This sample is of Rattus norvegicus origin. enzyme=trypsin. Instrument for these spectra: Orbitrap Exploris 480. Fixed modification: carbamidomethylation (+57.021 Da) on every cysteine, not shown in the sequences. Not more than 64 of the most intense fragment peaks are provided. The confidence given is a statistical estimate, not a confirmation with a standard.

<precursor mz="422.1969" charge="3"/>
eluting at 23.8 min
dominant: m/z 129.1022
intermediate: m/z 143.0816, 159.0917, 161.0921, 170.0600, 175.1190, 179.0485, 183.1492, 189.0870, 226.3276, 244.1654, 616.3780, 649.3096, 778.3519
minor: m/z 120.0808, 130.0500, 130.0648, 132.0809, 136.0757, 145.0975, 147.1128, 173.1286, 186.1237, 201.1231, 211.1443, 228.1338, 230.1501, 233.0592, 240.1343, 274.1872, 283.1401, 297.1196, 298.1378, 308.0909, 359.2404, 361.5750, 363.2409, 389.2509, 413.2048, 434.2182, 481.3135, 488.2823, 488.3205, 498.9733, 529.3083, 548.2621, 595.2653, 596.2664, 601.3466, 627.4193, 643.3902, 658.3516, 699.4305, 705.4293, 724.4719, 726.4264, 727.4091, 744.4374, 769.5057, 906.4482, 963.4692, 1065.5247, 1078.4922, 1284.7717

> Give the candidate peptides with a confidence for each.
WDGKETNCVR, 99%

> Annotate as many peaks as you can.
{"immonium W": 159.0917, "y1": 175.1190, "y2": 274.1872, "y3": 434.2182, "y4": 548.2621, "y5": 649.3096, "y6": 778.3519, "y7": 906.4482, "y8": 963.4692, "y9": 1078.4922}
Further peaks fit a co-eluting peptide: VQQVLTR/2 at m/z 422.26, with b2 228.1338, y3 389.2509, y4 488.3205, y5 616.3780, y6 744.4374